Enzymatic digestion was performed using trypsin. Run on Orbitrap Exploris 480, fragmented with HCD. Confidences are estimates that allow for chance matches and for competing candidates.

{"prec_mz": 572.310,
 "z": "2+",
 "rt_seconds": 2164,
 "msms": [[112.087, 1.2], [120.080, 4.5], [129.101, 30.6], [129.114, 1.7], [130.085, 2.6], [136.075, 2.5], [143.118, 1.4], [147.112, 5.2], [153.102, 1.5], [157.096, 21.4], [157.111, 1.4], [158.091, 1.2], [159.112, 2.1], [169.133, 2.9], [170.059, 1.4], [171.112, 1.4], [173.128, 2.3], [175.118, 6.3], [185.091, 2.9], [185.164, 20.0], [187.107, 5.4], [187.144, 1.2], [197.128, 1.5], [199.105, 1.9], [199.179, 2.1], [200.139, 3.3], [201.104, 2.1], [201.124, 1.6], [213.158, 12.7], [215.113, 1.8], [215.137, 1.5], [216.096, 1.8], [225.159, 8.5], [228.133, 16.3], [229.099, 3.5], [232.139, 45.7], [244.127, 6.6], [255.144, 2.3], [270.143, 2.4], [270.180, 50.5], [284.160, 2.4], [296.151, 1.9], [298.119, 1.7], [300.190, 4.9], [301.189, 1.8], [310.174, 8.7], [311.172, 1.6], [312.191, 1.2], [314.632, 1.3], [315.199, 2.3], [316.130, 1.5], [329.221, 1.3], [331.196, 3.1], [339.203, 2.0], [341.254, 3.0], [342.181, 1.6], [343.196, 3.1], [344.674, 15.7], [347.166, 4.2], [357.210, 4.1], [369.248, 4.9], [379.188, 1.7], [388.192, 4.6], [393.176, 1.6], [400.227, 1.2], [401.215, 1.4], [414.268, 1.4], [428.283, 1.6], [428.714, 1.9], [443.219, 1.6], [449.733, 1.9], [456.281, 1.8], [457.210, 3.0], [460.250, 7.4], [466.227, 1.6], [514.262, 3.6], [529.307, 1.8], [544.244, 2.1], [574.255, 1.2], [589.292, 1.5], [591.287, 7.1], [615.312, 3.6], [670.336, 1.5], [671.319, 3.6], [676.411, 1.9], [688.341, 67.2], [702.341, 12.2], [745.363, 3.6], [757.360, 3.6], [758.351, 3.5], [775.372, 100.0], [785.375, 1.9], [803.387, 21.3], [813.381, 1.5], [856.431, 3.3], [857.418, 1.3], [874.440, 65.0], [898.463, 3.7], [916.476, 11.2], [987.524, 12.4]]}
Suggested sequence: GVIVSPMLDGR
Confidence in the match: very high
Chemical formula: C49H86N14O15S
Share of listed intensity explained: 74%
Cleavages seen: 9 of 10
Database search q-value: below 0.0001
Neutral mass: 1142.605 Da
Fragment matches: 775.37 = y7; 688.34 = y6; 874.44 = y8; 270.18 = b3; 232.14 = y2; 129.10 = a2; 157.10 = b2; 185.16 = int VI-CO; 344.67 = y6^2; 213.16 = int VI; 987.52 = y9; 460.25 = y4; 591.29 = y5; 175.12 = y1; 187.11 = int VS; 300.19 = int IVS; 369.25 = b4; 388.19 = y7^2; 347.17 = y3; 757.36 = y7-H2O; 671.32 = y6-NH3; 758.35 = y7-NH3; 229.10 = int PM; 856.43 = y8-H2O; 341.25 = a4; 457.21 = int PMLD; 185.09 = int SP; 284.16 = int VSP; 159.11 = int VS-CO; 201.10 = int PM-CO; 296.15 = y5^2; 428.71 = y8-H2O^2; 215.11 = y2-NH3; 456.28 = b5; 129.11 = immonium R; 379.19 = y7-H2O^2; 298.12 = int SPM-H2O; 342.18 = int PML; 428.28 = a5; 443.22 = y4-NH3; 316.13 = int SPM; 670.34 = y6-H2O; 857.42 = y8-NH3; 158.09 = y1-NH3; 112.09 = immonium R-NH3